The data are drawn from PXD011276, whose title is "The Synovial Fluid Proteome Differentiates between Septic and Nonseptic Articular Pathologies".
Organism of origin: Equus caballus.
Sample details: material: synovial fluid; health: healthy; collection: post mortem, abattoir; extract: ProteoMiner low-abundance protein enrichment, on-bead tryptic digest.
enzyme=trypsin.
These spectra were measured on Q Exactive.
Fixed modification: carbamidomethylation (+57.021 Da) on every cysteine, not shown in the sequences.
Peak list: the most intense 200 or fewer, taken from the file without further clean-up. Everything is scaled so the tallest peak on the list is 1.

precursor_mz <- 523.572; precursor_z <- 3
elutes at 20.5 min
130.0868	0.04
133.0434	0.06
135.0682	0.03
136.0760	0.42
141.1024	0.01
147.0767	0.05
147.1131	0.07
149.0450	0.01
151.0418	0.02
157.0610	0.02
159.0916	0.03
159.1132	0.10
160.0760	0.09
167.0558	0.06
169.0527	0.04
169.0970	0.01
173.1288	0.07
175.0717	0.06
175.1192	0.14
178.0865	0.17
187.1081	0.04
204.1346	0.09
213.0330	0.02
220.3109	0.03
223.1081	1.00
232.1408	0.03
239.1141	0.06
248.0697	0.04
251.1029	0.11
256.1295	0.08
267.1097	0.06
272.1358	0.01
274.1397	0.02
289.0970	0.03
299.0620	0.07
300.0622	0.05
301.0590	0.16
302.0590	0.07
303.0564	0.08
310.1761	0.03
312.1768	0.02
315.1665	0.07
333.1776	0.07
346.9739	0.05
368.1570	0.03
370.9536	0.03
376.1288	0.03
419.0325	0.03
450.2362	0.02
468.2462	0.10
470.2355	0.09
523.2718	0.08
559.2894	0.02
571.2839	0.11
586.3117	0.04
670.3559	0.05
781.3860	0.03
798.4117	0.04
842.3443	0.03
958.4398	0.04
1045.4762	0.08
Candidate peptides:
- SYSSVSCQVTHQ(deam)GK (0.99)
Mods: deamidation on Q12
Calculated monoisotopic mass: 1567.6937 Da
Explained intensity: 62%
Bond coverage: 10 of 13
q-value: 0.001
Neutral mass: 1567.694 Da
Order not shown by the fragments: S1-Y2, S3-V5
Peak identities: a2 (223.11), imm(Y) (136.08), y5 (571.28), b2 (251.10), y2 (204.13), y4 (470.24), int(SSV-H2O) (256.13), y9 (1045.48), y3-H2O (315.17), y3 (333.18), y1 (147.11), int(TH) (239.11), int(SS) (175.07), imm(C(cam)) (133.04), int(HQ(deam)) (267.11), y6 (670.36), int(SS-CO) (147.08), y1-NH3 (130.09), y2-NH3 (187.11), int(SC) (248.07), y7 (798.41), y8 (958.44), y7-NH3 (781.39), int(CQ) (289.10), int(THQ(deam)) (368.16), int(SCQ) (376.13), int(SS-H2O) (157.06), int(SSV) (274.14)